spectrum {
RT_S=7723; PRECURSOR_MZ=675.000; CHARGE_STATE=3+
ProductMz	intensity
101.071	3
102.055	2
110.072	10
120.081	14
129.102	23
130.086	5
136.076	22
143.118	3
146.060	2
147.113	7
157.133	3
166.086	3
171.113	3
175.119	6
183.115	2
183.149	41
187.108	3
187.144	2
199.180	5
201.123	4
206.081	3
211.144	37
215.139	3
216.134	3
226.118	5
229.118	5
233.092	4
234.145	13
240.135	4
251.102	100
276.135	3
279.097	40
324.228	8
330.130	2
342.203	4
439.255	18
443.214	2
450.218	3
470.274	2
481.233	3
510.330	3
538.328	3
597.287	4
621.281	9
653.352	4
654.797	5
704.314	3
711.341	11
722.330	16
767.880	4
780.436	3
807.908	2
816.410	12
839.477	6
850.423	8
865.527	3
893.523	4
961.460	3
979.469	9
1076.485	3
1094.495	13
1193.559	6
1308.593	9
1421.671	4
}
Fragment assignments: a2 = 251.102, int(IP-CO) = 183.149, b2 = 279.097, int(IP) = 211.144, y1-H2O = 129.102, Y immonium = 136.076, int(PLLD) = 439.255, y7 = 722.330, y2 = 234.145, y10 = 1094.495, y15²⁺ = 816.410, y13²⁺ = 711.341, y6 = 621.281, y12 = 1308.593, y9 = 979.469, y8 = 850.423, int(IPL) = 324.228, y1 = 147.113, y11 = 1193.559, y12²⁺ = 654.797, int(LD) = 229.118, y1-NH3 = 130.086, y14²⁺ = 767.880, int(PLLDVD) = 653.352, int(LLD) = 342.203, y11²⁺ = 597.287, int(LD-CO) = 201.123, y13 = 1421.671, y9-H2O²⁺ = 481.233, y9-H2O = 961.460, y2-H2O = 216.134, y4 = 450.218, y7-H2O = 704.314, y10-H2O = 1076.485, int(LDVD) = 443.214, int(DVD) = 330.130, E immonium = 102.055
Peptide: DYIPLLDVDEKTGNSESK - secure, 99%
PTMs: none | Calculated monoisotopic mass: 2021.9793 Da | Protein: Microtubule-associated protein 4 (MAP4, P27816) | Location: 46-63 | Species: Homo sapiens | Precursor neutral mass: 2021.978 Da | Stretches of unproven order: D1-Y2, G13-N14, S15-E16

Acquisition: organism=Homo sapiens. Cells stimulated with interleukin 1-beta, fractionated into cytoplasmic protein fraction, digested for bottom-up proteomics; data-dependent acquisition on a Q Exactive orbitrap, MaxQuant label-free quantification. The spectra were recorded with HCD fragmentation.